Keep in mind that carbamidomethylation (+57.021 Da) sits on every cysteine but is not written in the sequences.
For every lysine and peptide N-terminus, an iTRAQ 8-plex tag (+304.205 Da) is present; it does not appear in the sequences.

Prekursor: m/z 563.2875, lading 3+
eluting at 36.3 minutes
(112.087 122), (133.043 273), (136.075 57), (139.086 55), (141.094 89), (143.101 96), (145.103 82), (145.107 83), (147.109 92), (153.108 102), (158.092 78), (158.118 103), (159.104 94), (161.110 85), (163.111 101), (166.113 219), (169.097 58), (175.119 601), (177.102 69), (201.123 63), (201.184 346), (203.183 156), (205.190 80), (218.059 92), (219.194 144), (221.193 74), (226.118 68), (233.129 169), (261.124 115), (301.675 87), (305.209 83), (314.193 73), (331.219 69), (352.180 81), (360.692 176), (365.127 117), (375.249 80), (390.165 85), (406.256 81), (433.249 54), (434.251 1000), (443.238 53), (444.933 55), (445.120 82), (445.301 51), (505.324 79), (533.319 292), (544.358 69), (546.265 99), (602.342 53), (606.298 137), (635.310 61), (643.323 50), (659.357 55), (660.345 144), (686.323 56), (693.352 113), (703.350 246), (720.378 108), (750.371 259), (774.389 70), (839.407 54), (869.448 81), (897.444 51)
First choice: EVCGFAPYERR
Certainty: very high, 99%
Calculated mass: 1686.8455 Da
Error: -2.8 ppm
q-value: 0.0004
Observed mass: 1686.841 Da
Annotation:
(112.087 122) [Imm-R-NH3], (133.043 273) [Imm-C(cam)], (136.075 57) [Imm-Y], (139.086 55) [?], (141.094 89) [?], (143.101 96) [?], (145.103 82) [?], (145.107 83) [?], (147.109 92) [?], (153.108 102) [?], (158.092 78) [y_1-NH3], (158.118 103) [?], (159.104 94) [?], (161.110 85) [?], (163.111 101) [?], (166.113 219) [y_2^2], (169.097 58) [internal AP], (175.119 601) [y_1], (177.102 69) [?], (201.123 63) [?], (201.184 346) [?], (203.183 156) [?], (205.190 80) [?], (218.059 92) [internal CG], (219.194 144) [?], (221.193 74) [?], (226.118 68) [?], (233.129 169) [internal PY-CO], (261.124 115) [internal PY], (301.675 87) [?], (305.209 83) [cleaved tag], (314.193 73) [y_2-NH3], (331.219 69) [y_2], (352.180 81) [y_5-NH3^2], (360.692 176) [y_5^2], (365.127 117) [internal CGF], (375.249 80) [?], (390.165 85) [internal PYE], (406.256 81) [a_1], (433.249 54) [?], (434.251 1000) [b_1], (443.238 53) [y_3-NH3], (444.933 55) [?], (445.120 82) [?], (445.301 51) [?], (505.324 79) [a_2], (533.319 292) [b_2], (544.358 69) [?], (546.265 99) [internal PYER], (602.342 53) [?], (606.298 137) [y_4-NH3], (635.310 61) [?], (643.323 50) [?], (659.357 55) [?], (660.345 144) [?], (686.323 56) [?], (693.352 113) [b_3], (703.350 246) [y_5-NH3], (720.378 108) [y_5], (750.371 259) [b_4], (774.389 70) [y_6-NH3], (839.407 54) [?], (869.448 81) [a_5], (897.444 51) [b_5]

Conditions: The biological material was derived from Rattus rattus. The proteins underwent trypsin digestion. Instrument: LTQ Orbitrap Velos (fragmentation by HCD).